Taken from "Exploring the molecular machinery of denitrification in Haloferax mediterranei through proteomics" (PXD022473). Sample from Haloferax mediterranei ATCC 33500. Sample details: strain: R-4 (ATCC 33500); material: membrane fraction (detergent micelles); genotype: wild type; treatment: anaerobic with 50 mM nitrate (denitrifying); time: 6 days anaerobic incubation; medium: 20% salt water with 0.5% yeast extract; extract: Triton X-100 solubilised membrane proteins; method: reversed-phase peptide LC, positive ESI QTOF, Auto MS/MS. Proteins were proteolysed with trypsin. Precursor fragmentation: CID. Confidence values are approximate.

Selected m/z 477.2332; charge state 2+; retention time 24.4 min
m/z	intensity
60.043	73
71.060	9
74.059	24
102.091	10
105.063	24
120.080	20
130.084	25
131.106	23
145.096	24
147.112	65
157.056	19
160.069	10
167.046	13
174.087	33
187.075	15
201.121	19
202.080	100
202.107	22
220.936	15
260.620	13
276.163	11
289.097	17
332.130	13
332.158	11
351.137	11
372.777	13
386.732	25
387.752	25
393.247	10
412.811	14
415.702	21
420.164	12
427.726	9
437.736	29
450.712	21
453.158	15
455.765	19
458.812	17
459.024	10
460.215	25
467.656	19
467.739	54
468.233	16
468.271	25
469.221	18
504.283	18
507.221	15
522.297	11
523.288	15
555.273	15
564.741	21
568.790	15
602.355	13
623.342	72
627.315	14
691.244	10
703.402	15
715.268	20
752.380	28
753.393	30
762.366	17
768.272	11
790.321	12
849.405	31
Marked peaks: 147.112: y1 +K; 393.247: y3 +FV; 522.297: y4 +E; 623.342: y5 +T; 752.380: y6 +E; 202.080: b2 +SN; 130.084: y1-NH3; 504.283: y4-H2O; 849.405: y7-NH3; 691.244: b6-NH3; 790.321: b7-NH3; 60.043: a1; 174.087: a2; 468.233: p-H2O++; 74.059: imm(T); 120.080: imm(F)
Peptide: SNETEFVK
Probability: 0.99
Precursor mass error: +1.8 ppm; Protein match: NAD(P)/FAD-dependent oxidoreductase (ndh, I3R533); Species: Haloferax mediterranei